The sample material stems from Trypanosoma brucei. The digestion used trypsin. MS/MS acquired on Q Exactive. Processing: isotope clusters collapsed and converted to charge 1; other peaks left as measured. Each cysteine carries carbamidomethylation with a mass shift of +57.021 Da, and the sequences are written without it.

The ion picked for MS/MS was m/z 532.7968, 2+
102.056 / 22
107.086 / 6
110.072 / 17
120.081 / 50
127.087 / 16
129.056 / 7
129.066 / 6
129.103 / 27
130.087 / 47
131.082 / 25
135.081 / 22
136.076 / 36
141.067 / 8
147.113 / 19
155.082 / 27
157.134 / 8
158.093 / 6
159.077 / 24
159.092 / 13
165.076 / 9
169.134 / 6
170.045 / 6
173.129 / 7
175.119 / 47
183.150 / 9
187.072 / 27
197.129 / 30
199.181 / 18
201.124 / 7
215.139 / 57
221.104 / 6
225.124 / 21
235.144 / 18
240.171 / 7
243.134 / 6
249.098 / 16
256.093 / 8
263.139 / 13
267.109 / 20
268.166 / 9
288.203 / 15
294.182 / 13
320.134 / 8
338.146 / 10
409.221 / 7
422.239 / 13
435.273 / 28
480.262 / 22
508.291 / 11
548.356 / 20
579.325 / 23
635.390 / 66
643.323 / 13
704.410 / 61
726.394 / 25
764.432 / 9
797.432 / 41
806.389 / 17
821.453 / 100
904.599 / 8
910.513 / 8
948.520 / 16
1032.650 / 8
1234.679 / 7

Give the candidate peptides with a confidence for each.
GPIAFVGFTR
ID confidence: strong, 95%

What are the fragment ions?
immonium F at 120.081; a2 at 127.087; b2 at 155.082; y1-NH3 at 158.093; y1 at 175.119; a3 at 240.171; b3 at 268.166; y4 at 480.262; y5 at 579.325; y6 at 726.394; y7 at 797.432; y8 at 910.513

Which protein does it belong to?
RING-type domain-containing protein (Tb08.10K10.560, Q57YS6), residues 210 to 219.

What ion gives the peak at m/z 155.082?
The annotation at m/z 155.082 is b2, which stands for the first 2 residues (GP), charge 1+.